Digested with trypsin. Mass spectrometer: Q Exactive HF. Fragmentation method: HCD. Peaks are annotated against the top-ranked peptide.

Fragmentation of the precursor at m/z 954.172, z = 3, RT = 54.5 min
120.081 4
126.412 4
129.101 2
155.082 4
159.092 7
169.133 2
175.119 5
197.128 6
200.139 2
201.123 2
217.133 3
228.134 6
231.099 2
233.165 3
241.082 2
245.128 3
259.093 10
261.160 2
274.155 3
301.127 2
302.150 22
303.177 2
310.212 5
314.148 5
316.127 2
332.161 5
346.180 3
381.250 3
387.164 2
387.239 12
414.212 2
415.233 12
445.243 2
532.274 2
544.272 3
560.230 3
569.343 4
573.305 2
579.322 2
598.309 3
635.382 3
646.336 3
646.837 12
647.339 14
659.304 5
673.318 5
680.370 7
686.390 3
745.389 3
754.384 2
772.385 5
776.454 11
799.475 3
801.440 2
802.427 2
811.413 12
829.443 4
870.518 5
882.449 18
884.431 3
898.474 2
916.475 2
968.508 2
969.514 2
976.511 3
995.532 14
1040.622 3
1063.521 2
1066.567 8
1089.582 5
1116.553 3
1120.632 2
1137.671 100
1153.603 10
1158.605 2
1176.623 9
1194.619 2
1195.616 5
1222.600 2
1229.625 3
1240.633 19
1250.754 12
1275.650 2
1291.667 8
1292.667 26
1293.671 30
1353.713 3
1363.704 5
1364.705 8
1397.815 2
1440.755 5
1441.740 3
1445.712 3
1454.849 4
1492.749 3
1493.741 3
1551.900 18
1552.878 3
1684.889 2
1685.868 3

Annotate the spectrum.
ion	m/z
y(1)	175.119
y(3)	303.177
y(5)	579.322
y(6)	680.370
y(7)	811.413
y(8)	882.449
y(9)	995.532
y(10)	1066.567
y(11)	1153.603
y(12)	1240.633
y(13)	1353.713
y(14)	1440.755
y(16)	1684.889
y(22)++	1194.619
b(7)	829.443
b(8)	976.511
b(9)	1089.582
b(10)	1176.623
b(13)++	754.384
b(4)-H2O++	228.134
b(10)-H2O	1158.605
b(13)-H2O++	745.389
b(14)-NH3++	802.427
a(7)	801.440
int. SPF-H2O	314.148
int. SPF	332.161
int. FLSP	445.243
int. PFSIS	532.274
immonium F	120.081

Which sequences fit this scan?
KSEKENIFLSPFSISSALAMTYLGAR (99%)
Likely co-fragmented peptide: EEVPGFIPGLAILQVGNR (2+, m/z 955.03): b(2) 259.093, y(3) 346.180, y(5) 573.305, b(6) 659.304, y(6) 686.390, b(7) 772.385, y(7) 799.475, y(8) 870.518, y(10) 1040.622, y(11) 1137.671, y(12) 1250.754, y(13) 1397.815, y(14) 1454.849, y(15) 1551.900